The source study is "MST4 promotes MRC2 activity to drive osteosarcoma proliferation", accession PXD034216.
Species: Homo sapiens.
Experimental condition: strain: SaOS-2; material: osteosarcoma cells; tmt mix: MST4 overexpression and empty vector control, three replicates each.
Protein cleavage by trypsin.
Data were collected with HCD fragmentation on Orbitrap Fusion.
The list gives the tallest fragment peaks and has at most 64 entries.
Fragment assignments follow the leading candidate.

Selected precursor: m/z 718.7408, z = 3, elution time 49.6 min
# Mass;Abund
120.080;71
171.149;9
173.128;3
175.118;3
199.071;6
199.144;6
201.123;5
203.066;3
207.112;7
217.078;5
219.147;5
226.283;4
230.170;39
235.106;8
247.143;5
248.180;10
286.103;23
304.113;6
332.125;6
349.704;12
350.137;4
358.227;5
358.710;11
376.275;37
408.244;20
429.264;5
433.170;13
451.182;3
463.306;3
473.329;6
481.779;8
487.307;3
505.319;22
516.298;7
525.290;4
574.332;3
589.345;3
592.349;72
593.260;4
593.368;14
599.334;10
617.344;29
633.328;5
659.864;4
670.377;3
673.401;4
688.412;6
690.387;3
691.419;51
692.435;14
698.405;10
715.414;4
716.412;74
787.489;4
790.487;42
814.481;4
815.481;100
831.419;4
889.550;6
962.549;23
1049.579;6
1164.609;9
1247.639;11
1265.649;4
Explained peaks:
376.275 → y(1) +K[TMT6plex]
505.319 → y(2) +E
592.349 → y(3) +S
691.419 → y(4) +V
790.487 → y(5) +V
889.550 → y(6) +V
358.227 → b(1) +[TMT6plex]-Q
429.264 → b(2) +A
516.298 → b(3) +S
617.344 → b(4) +T
716.412 → b(5) +V
815.481 → b(6) +V
962.549 → b(7) +F
1049.579 → b(8) +S
1164.609 → b(9) +D
1265.649 → b(10) +T
487.307 → y(2)-18
673.401 → y(4)-18
599.334 → b(4)-18
698.405 → b(5)-18
1247.639 → b(10)-18
589.345 → a(4)
787.489 → a(6)
171.149 → VV-28 internal
173.128 → TV-28 internal
199.144 → VV internal
201.123 → TV internal
203.066 → SD internal
207.112 → FS-28 internal
219.147 → VF-28 internal
235.106 → FS internal
247.143 → VF internal
286.103 → SDT-18 internal
304.113 → SDT internal
332.125 → FSD-18 internal
350.137 → FSD internal
451.182 → FSDT internal
120.080 → imm F
230.170 → tag ion
Putative IDs:
1. [TMT6plex]-QASTVVFSDTVVVSEK[TMT6plex] (high)
Elemental formula: C90[13C]8H162N20[15N]2O31
Calculated mass: 2153.1985 Da
Explained intensity: 81%
Bond coverage: 15 of 15
Measured neutral mass: 2153.201 Da
Order taken from the database: none